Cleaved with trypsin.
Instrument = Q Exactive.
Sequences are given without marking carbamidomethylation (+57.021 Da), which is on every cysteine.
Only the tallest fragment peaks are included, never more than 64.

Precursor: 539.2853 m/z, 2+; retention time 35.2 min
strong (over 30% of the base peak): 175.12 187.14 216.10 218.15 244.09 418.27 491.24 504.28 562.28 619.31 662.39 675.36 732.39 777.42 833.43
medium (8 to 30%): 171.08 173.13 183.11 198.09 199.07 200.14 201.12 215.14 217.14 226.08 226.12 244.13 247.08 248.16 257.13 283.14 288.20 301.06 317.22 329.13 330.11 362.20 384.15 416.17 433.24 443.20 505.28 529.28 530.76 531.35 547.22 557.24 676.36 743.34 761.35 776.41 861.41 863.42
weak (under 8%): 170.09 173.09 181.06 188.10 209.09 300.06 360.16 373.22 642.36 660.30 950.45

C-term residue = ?
It is lysine (K).

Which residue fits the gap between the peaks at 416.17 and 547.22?
The two peaks differ by 131.05; this matches methionine (M), residue mass 131.04.

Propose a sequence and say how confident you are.
GDKDMITVAK (0.99)

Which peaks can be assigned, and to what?
777.42 (y7); 218.15 (y2); 418.27 (y4); 662.39 (y6); 416.17 (b4); 283.14 (b3-H2O); 201.12 (y2-NH3); 547.22 (b5); 317.22 (y3); 531.35 (y5); 200.14 (y2-H2O); 761.35 (b7); 743.34 (b7-H2O); 660.30 (b6); 360.16 (DMI internal)

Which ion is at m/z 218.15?
That's y2 at m/z 218.15, in other words the last 2 residues (AK), charge 1+.

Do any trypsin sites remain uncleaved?
Uncut after K3; total 1.